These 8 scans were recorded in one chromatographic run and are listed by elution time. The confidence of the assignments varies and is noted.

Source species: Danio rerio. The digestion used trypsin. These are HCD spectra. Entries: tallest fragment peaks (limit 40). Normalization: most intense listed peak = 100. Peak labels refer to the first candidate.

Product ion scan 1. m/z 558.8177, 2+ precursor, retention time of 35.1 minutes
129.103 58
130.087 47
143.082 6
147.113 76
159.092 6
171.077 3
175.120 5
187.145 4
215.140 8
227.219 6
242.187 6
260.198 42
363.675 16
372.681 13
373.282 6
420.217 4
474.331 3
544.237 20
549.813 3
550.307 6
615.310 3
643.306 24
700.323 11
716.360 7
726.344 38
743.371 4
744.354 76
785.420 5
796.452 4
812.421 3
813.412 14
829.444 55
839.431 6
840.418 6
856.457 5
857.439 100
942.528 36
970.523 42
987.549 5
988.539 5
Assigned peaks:
ion	m/z
y1 +K	147.113
y2 +L	260.198
y3 +L	373.282
y4 +T	474.331
b4	544.237
b5 +V	643.306
b6 +T	744.354
b6++	372.681
b7 +L	857.439
b8 +L	970.523
y1-H2O	129.103
y1-NH3	130.087
y2-H2O	242.187
b6-H2O	726.344
b6-H2O++	363.675
b7-H2O	839.431
b7-NH3	840.418
b7-H2O++	420.217
a5	615.310
a6	716.360
a7	829.444
a8	942.528
parent-H2O++	549.813
parent-NH3++	550.307
int TL-CO	187.145
int TL	215.140
Peptide call: REQ(+0.98)EVTLLK
Chance of being right: 0.95

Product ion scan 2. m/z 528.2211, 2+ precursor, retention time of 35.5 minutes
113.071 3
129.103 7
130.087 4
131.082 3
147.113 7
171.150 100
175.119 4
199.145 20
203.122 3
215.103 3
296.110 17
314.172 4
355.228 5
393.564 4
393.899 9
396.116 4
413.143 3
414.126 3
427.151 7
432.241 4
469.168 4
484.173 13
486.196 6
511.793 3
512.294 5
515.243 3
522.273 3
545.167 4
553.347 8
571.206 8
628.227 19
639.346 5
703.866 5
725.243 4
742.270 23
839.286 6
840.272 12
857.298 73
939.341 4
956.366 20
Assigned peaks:
ion	m/z
y1 +K	147.113
y2 +C[+45.9877]	296.110
y3 +M	427.151
y4 +G	484.173
y5 +S	571.206
y6 +G	628.227
y7 +N	742.270
y8 +D	857.298
y9 +V	956.366
b2 +VV	199.145
b3 +D	314.172
y1-H2O	129.103
y1-NH3	130.087
y7-NH3	725.243
y8-H2O	839.286
y8-NH3	840.272
y9-NH3	939.341
a2	171.150
int VD	215.103
Peptide call: VVDNGSGMC[+45.9877]K
Chance of being right: 0.90

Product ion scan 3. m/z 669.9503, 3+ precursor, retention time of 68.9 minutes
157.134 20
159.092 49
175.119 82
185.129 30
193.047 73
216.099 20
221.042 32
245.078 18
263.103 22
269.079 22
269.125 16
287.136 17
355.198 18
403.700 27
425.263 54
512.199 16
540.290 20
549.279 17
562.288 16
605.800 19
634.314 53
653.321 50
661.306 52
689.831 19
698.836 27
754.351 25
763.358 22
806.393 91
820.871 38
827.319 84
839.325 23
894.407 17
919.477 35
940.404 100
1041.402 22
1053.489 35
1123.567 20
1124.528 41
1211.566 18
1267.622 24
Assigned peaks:
ion	m/z
y1 +R	175.119
y3 +HL	425.263
y4 +D	540.290
y6 +HE	806.393
y6++	403.700
y7 +I	919.477
y9 +GF	1123.567
y9++	562.288
y10++ +S	605.800
y11 +G	1267.622
y11++	634.314
y12++ +E	698.836
y13++ +E	763.358
y14++ +D	820.871
y15++ +F	894.407
b2 +AC[+45.9877]	221.042
y12-H2O++	689.831
y13-H2O++	754.351
a2	193.047
int DE	245.078
int FD	263.103
Peptide call: AC[+45.9877]FDEEGSGFIHEDHLR
Chance of being right: 0.90

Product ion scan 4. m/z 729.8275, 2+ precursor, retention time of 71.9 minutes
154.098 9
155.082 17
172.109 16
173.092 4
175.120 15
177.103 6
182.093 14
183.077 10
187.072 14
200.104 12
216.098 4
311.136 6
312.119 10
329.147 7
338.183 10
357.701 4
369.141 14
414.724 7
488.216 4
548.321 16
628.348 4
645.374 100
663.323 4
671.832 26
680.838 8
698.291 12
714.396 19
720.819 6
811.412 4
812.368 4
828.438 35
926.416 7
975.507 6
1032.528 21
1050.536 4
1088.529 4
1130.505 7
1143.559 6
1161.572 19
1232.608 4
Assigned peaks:
ion	m/z
y1 +R	175.120
y2 +Y	338.183
y4 +PL	548.321
y5 +P	645.374
y6 +S(+79.97)	812.368
y7 +N	926.416
y9 +GF	1130.505
b2 +QA	200.104
b3 +E	329.147
y5-NH3	628.348
y6-H3PO4	714.396
y6-H3PO4++	357.701
y7-H3PO4	828.438
y7-H3PO4++	414.724
y8-H3PO4	975.507
y9-H3PO4	1032.528
y10-H3PO4	1161.572
y11-H3PO4	1232.608
b2-H2O	182.093
b2-NH3	183.077
b3-H2O	311.136
b3-NH3	312.119
b4-NH3	369.141
a2	172.109
parent-H3PO4++	680.838
parent-H2O++	720.819
int EG	187.072
Peptide call: QAEGFNS(+79.97)PPLYR
Chance of being right: 0.99

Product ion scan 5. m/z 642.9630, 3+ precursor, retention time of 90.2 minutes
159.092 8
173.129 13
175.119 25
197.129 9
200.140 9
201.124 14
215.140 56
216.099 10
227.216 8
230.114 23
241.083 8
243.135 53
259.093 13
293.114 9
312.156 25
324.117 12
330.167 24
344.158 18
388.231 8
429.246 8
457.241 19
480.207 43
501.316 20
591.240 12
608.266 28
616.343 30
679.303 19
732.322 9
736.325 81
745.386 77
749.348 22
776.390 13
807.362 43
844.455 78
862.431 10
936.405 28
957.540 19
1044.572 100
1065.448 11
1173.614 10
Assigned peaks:
ion	m/z
y1 +R	175.119
y2 +C[+45.9877]	324.117
y4 +GV	480.207
y5 +Q	608.266
y6 +A	679.303
y7 +G	736.325
y8 +A	807.362
y9 +E	936.405
y10 +Q[+0.9840]	1065.448
b2 +TQ	230.114
b3 +N	344.158
b4 +I	457.241
b6 +YE	749.348
b7 +L	862.431
y5-NH3	591.240
b6-NH3	732.322
a4	429.246
Peptide call: TQNIYELQ[+0.9840]EAGAQGVC[+45.9877]R
Chance of being right: 0.90

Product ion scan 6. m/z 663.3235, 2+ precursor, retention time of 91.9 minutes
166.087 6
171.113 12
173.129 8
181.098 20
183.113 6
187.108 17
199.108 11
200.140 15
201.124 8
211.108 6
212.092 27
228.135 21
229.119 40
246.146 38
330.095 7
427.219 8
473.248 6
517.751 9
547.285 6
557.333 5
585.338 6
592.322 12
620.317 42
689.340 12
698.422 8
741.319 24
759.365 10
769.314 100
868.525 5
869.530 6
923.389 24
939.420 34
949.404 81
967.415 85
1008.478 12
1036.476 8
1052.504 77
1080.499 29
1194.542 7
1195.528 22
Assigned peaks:
ion	m/z
y2 +NL	246.146
y5 +PTI	557.333
b4	473.248
b5 +F	620.317
b6 +C[+45.9877]	769.314
b8 +PT	967.415
b9 +I	1080.499
b10 +N	1194.542
y2-H2O	228.135
y2-NH3	229.119
b8-H2O	949.404
a5	592.322
a6	741.319
a8	939.420
a9	1052.504
int PT-CO	171.113
int PT-H2O	181.098
int PT	199.108
Peptide call: RNTTFC[+45.9877]PTINL
Chance of being right: 0.90

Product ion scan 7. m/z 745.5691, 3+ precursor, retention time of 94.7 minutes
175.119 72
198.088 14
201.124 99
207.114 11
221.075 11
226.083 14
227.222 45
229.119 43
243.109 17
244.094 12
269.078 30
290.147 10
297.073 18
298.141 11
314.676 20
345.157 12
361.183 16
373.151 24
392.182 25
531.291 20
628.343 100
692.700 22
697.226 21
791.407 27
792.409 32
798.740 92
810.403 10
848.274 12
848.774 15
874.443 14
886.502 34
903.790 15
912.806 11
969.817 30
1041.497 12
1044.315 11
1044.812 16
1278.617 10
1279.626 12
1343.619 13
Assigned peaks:
ion	m/z
y1 +R	175.119
y2 +D	290.147
y5 +EEC[+45.9877]	697.226
y13++	798.740
y14++ +V	848.274
y16++ +DQ	969.817
y17++ +C[+45.9877]	1044.315
b2 +FC[+45.9877]	297.073
y15-NH3++	903.790
a2	269.078
y14++ M+1	848.774
y17++ M+1	1044.812
Peptide call: FC(+45.99)DQVPDC(+45.99)QDASDEEC(+45.99)DR and a sodium ion in place of a proton (+21.982 Da), position not fixed by the fragments
Chance of being right: 0.40
Next best: another sequence or form 0.60

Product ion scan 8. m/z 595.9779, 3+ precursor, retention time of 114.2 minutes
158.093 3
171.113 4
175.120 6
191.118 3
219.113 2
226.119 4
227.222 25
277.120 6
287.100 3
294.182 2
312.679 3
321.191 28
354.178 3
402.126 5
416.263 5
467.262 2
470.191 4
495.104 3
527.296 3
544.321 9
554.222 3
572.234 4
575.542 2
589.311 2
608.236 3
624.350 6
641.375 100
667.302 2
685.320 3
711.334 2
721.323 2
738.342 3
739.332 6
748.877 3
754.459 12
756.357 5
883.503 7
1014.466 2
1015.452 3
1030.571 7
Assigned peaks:
ion	m/z
y1 +R	175.120
y3 +QL	416.263
y4 +Q	544.321
y5 +P	641.375
y5++	321.191
y6 +I	754.459
y7 +E	883.503
y8 +F	1030.571
b3 +N(+0.98)GN	287.100
b4 +D	402.126
b6 +LG	572.234
b7 +L	685.320
b8 +A	756.357
y1-NH3	158.093
y4-NH3	527.296
y5-NH3	624.350
y5-NH3++	312.679
b6-H2O	554.222
b7-H2O	667.302
b8-H2O	738.342
b8-NH3	739.332
int LG	171.113
int AF-CO	191.118
int AF	219.113
int PQ	226.119
int FE	277.120
int PQQ	354.178
int IPQQ	467.262
Peptide call: N(+0.98)GNDLGLAFEIPQQLR
Chance of being right: 0.90
Next best: NGN(+0.98)DLGLAFEIPQQLR 0.05